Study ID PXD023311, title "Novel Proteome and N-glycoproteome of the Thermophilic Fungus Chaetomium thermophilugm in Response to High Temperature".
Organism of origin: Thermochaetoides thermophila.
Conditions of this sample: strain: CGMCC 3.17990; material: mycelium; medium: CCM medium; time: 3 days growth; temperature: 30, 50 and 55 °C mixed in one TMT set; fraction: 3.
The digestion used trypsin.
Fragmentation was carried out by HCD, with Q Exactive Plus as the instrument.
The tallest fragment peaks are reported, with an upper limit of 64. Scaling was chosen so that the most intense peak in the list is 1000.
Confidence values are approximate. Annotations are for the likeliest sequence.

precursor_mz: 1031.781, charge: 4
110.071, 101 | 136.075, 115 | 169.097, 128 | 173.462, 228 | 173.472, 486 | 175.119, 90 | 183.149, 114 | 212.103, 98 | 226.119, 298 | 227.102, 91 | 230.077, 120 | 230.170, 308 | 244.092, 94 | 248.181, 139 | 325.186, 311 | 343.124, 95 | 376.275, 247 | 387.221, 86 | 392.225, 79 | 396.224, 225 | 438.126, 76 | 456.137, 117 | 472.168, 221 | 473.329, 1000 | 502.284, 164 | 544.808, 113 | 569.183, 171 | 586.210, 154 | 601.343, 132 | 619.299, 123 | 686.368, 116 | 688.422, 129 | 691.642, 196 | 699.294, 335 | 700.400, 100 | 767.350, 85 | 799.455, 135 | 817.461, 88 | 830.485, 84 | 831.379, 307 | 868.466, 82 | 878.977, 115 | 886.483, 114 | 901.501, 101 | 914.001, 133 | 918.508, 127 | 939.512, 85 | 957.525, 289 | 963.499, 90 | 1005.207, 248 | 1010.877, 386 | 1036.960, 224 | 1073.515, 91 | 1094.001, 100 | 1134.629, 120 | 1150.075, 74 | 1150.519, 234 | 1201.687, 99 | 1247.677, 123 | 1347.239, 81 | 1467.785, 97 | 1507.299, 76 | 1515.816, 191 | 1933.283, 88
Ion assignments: 376.275 (y1); 473.329 (y2); 688.422 (y4); 817.461 (y5); 918.508 (y6); 1134.629 (y18²⁺); 1247.677 (y20²⁺); 1515.816 (y26²⁺); 1010.877 (y26³⁺); 343.124 (b3); 472.168 (b4); 586.210 (b5); 699.294 (b6); 799.455 (y5-H2O); 1507.299 (y26-NH3²⁺); 569.183 (b5-NH3); 325.186 (internal NIP); 396.224 (internal PQVA); 230.170 (tag ion)
Sequence: (+42.01)-ADNENIPQVAPPSGPTPEPK(+229.16)PAAVAEAAQSTENTPK(+229.16) - probable, 90%
Modifications: acetylation on the N-terminus, a TMT 6/10/11-plex tag on K20 and a TMT 6/10/11-plex tag on K36 | Chemical formula: C173[13C]8H289N45[15N]2O62 | Theoretical neutral mass: 4123.1115 Da | Bonds covered: 12 of 35 | Organism: Chaetomium thermophilum | Order taken from the database: A1-N3, P7-A10, P11-T16, P17-E18, P19-S30, N33-T34